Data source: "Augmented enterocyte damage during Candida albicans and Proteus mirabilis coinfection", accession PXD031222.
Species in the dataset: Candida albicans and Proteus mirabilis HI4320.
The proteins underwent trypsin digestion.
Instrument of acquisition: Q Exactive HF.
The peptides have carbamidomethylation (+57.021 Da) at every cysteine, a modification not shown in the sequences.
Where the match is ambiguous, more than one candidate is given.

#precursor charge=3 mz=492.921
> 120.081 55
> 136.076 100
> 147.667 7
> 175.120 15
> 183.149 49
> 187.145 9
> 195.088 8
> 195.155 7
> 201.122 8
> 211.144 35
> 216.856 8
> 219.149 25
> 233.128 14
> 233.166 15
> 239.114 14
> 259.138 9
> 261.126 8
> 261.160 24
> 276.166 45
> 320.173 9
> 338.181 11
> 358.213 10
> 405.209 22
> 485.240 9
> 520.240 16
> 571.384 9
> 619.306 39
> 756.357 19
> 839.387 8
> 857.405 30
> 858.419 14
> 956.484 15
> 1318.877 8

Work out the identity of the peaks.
[(175.120, "y1 +R"), (276.166, "y2 +T"), (405.209, "y3 +E"), (520.240, "y4 +D"), (619.306, "y5 +V"), (756.357, "y6 +H"), (857.405, "y7 +T"), (956.484, "y8 +V"), (261.126, "b2 +YP"), (259.138, "y2-NH3"), (839.387, "y7-H2O"), (233.128, "a2"), (183.149, "PL-CO internal"), (201.122, "VT internal"), (211.144, "PL internal"), (233.166, "LF-CO internal"), (239.114, "TH internal"), (261.160, "LF internal"), (320.173, "VTH-H2O internal"), (338.181, "VTH internal"), (358.213, "PLF internal"), (120.081, "F immonium"), (136.076, "Y immonium")]

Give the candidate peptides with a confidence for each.
YPLFVTHVDETR
Posterior probability: 99%